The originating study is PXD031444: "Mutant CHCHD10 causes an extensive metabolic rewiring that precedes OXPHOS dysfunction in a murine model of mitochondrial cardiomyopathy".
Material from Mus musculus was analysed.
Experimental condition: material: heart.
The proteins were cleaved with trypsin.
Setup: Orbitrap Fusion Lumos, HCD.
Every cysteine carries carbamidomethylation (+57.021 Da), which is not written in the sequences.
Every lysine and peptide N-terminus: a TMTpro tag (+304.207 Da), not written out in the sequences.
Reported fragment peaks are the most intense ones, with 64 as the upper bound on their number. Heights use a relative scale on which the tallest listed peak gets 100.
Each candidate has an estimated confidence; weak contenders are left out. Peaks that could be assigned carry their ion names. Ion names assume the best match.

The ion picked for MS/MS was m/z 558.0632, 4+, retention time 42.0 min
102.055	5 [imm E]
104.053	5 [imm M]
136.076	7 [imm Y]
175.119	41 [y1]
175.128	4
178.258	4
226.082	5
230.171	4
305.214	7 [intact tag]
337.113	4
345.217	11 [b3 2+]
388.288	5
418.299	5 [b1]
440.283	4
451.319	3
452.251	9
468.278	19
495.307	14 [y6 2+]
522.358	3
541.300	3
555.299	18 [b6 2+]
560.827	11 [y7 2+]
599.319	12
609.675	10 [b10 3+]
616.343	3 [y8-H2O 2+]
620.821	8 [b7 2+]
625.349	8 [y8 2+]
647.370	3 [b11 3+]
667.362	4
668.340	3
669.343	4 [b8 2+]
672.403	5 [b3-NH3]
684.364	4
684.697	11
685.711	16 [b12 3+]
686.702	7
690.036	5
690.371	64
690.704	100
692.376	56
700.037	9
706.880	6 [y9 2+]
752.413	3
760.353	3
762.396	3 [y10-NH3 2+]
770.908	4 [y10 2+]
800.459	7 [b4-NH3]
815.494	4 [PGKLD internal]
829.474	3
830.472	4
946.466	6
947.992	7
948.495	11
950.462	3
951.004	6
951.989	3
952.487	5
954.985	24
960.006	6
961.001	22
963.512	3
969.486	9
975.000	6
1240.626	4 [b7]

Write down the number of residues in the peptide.
Residue count: 13.

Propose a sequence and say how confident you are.
1. IRDQYEMPGKLDR	almost certain

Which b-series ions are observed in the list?
b1, b3, b6, b7, b8, b10, b11 and b12.

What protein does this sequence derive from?
Titin (Ttn, A2ASS6), residues 33794 to 33806.

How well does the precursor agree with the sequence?
Calculated m/z 558.0631 implies an error of +0.2 ppm.